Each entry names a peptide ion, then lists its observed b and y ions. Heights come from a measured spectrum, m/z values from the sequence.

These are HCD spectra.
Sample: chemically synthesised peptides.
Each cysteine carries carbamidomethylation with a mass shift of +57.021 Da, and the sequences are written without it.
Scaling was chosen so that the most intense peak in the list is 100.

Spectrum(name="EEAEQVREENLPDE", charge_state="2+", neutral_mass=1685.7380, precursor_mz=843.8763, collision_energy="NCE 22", peaks=[(360.140, 100, "y3"), (1327.612, 34, "b11"), (473.224, 6, "y4"), (664.310, 6, "b11(2+)"), (607.768, 4, "b10(2+)"), (1214.528, 4, "b10"), (1001.453, 3, "y8"), (1100.485, 3, "b9"), (1100.522, 3, "y9"), (263.087, 2, "y2"), (686.299, 2, "b6"), (259.092, 2, "b2"), (770.350, 2, "b13(2+)"), (712.836, 2, "b12(2+)"), (587.267, 1, "y5"), (1228.580, 1, "y10"), (842.400, 1, "b7"), (330.130, 1, "b3"), (459.172, 1, "b4"), (1428.660, 1, "y12"), (714.834, 1, "y12(2+)"), (1357.623, 1, "y11"), (971.443, 1, "b8"), (845.352, 1, "y7"), (716.310, 1, "y6"), (148.060, 1, "y1"), (486.225, 1, "b8(2+)"), (614.794, 1, "y10(2+)"), (550.746, 1, "b9(2+)"), (679.315, 1, "y11(2+)"), (1539.692, 1, "b13")])

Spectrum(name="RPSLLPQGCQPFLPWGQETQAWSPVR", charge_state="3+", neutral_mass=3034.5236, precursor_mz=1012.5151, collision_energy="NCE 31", peaks=[(1541.750, 100, "y13"), (567.361, 91, "b5"), (771.378, 57, "y13(2+)"), (458.272, 49, "y4"), (1137.583, 49, "b10"), (1258.617, 40, "y11"), (1494.789, 36, "b13"), (691.356, 33, "b12(2+)"), (371.240, 31, "y3"), (569.295, 29, "b10(2+)"), (944.495, 26, "y8"), (715.389, 23, "y6"), (617.822, 22, "b11(2+)"), (644.352, 22, "y5"), (792.473, 19, "b7"), (1073.537, 15, "y9"), (1381.679, 14, "b24(2+)"), (1381.704, 14, "b12"), (747.898, 13, "b13(2+)"), (1009.525, 13, "b9"), (843.447, 13, "y7"), (175.119, 12, "y1"), (1444.697, 12, "y12"), (1201.596, 11, "y10"), (849.494, 10, "b8"), (454.277, 10, "b4"), (827.920, 9, "y14(2+)"), (425.251, 7, "b8(2+)"), (505.266, 6, "b9(2+)"), (254.161, 6, "b2"), (1654.834, 6, "y14"), (722.852, 4, "y12(2+)"), (396.740, 3, "b7(2+)"), (949.981, 3, "y16(2+)"), (1898.955, 3, "y16"), (664.414, 3, "b6"), (901.455, 3, "y15(2+)"), (796.424, 3, "b14(2+)"), (1014.010, 2, "y17(2+)"), (1186.566, 2, "y20(2+)"), (332.711, 1, "b6(2+)"), (1801.902, 1, "y15"), (601.302, 1, "y10(2+)"), (274.187, 1, "y2")])

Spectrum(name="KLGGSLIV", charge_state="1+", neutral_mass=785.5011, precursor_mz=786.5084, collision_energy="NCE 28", peaks=[(669.429, 100, "b7"), (556.345, 53, "b6"), (443.261, 13, "b5"), (658.413, 6, "y7"), (356.229, 5, "b4"), (299.208, 4, "b3"), (242.186, 3, "b2"), (545.329, 3, "y6"), (231.170, 3, "y2")])

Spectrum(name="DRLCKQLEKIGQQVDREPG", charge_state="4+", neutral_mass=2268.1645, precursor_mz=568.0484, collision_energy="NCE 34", peaks=[(573.263, 100, "y5"), (673.345, 77, "b5"), (672.331, 70, "y6"), (545.250, 55, "b4"), (173.092, 49, "y2"), (401.205, 44, "b6(2+)"), (458.236, 34, "y4"), (735.398, 30, "b12(2+)"), (800.390, 28, "y7"), (734.891, 27, "y13(2+)"), (522.269, 23, "b8(2+)"), (385.219, 22, "b3"), (272.135, 21, "b2"), (985.470, 19, "y9"), (678.349, 17, "y12(2+)"), (613.828, 16, "y11(2+)"), (586.316, 14, "b9(2+)"), (801.404, 14, "b6"), (457.747, 13, "b7(2+)"), (799.428, 12, "b13(2+)"), (490.601, 12, "b12(3+)"), (642.858, 11, "b10(2+)"), (699.701, 10, "b17(3+)"), (671.369, 8, "b11(2+)"), (1098.554, 7, "y10"), (337.176, 7, "b5(2+)"), (533.287, 6, "b13(3+)"), (798.921, 6, "y14(2+)"), (336.669, 4, "y6(2+)"), (656.686, 4, "b16(3+)"), (447.915, 4, "b11(3+)"), (1043.530, 3, "b8"), (928.448, 3, "y8"), (225.120, 2, "b5(3+)"), (549.781, 2, "y10(2+)"), (566.310, 2, "b14(3+)"), (604.653, 2, "b15(3+)"), (400.698, 2, "y7(2+)"), (914.488, 1, "b7"), (575.648, 1, "y15(3+)"), (862.968, 1, "y15(2+)"), (428.908, 1, "b10(3+)"), (302.135, 1, "y3"), (1171.625, 1, "b9")])

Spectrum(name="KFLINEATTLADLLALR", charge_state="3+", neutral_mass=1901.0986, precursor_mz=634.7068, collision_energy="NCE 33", peaks=[(771.472, 100, "y7"), (700.435, 72, "y6"), (472.324, 44, "y4"), (359.240, 35, "y3"), (585.408, 32, "y5"), (1018.557, 30, "b9"), (884.556, 24, "y8"), (745.424, 15, "b6"), (816.461, 13, "b7"), (985.604, 13, "y9"), (502.339, 12, "b4"), (175.119, 12, "y1"), (917.509, 10, "b8"), (1317.705, 9, "b12"), (288.203, 9, "y2"), (373.216, 7, "b6(2+)"), (389.255, 7, "b3"), (1086.652, 6, "y10")])

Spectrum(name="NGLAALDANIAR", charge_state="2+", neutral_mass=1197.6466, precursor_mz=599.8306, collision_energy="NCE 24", peaks=[(914.505, 100, "y9"), (285.156, 54, "b3"), (843.468, 41, "y8"), (772.431, 30, "y7"), (659.347, 30, "y6"), (172.072, 21, "b2"), (544.320, 13, "y5"), (356.193, 12, "b4"), (427.230, 9, "b5"), (175.119, 8, "y1"), (514.298, 5, "y10(2+)"), (359.240, 4, "y3"), (246.156, 4, "y2")])

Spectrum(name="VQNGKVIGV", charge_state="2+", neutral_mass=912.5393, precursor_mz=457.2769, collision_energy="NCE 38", peaks=[(228.134, 100, "b2"), (175.108, 97, "y2"), (118.086, 67, "y1"), (398.737, 38, "b8(2+)"), (626.362, 31, "b6"), (572.377, 25, "y6"), (527.294, 24, "b5"), (288.192, 20, "y3"), (686.420, 17, "y7"), (515.355, 12, "y5"), (342.177, 9, "b3"), (796.468, 8, "b8"), (739.446, 6, "b7")])